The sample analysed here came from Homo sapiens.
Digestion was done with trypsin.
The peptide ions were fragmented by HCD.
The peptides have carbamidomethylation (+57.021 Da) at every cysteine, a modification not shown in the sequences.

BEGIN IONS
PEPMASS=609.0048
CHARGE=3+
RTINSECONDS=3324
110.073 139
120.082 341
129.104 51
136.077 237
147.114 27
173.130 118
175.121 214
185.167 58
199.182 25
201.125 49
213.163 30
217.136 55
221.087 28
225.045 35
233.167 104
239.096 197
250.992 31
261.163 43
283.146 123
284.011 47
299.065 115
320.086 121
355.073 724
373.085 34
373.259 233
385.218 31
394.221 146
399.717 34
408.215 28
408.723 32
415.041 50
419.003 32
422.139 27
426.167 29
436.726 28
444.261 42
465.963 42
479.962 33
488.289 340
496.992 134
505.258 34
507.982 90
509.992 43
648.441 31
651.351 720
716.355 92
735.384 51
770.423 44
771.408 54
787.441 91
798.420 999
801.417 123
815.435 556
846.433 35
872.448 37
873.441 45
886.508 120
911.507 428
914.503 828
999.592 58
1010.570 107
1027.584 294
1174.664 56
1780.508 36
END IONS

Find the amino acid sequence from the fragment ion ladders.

With a charge of 3+, the precursor at m/z 609.0048 amounts to 1823.993 Da as a neutral molecule.

Reading the y ions from the C-terminus, with water plus a proton (19.018) as the start:
y1 175.121: +156.103 = R
y3 373.259: +198.138 = a mass that would fit V + V
y4 488.289: +115.030 = D
y5 651.351: +163.062 = Y
y6 798.420: +147.069 = F
y7 911.507: +113.087 = L/I
y8 1010.570: +99.063 = V
From the end of the y ladder to the whole peptide (MH+): 814.43 = an unresolved gap

In the b series, reading runs from the N-terminus and begins at a proton (1.007):
b2 201.125: +200.118 = perhaps L/I + S, or T + V (order unknown)
b? 716.355: +515.230 = an unresolved gap
b? 815.435: +99.080 = V
b? 914.503: +99.068 = V
b? 1027.584: +113.081 = L/I
b? 1174.664: +147.080 = F

Putting the steps together: [gap 200.118][gap 515.230]VVLFYD[gap 198.138]R. This is not a full sequence. Read L as L or I.

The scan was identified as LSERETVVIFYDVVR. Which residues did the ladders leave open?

200.118 = LS (calculated 200.116)
515.230 = ERET (calculated 515.234)
198.138 = VV (calculated 198.137)
Its calculated mass is 1823.978 Da, and the precursor gives 1823.993.

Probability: 99%
Peak labels: 175.121 -> y1 | 373.259 -> y3 | 488.289 -> y4 | 651.351 -> y5 | 798.420 -> y6 | 399.717 -> y6++ | 911.507 -> y7 | 1010.570 -> y8 | 201.125 -> b2 | 716.355 -> b6 | 815.435 -> b7 | 408.215 -> b7++ | 914.503 -> b8 | 1027.584 -> b9 | 1174.664 -> b10 | 173.130 -> a2 | 787.441 -> a7 | 886.508 -> a8 | 999.592 -> a9 | 185.167 -> int VI-CO | 213.163 -> int VI | 233.167 -> int IF-CO | 261.163 -> int IF | 426.167 -> int FYD | 120.082 -> imm F | 136.077 -> imm Y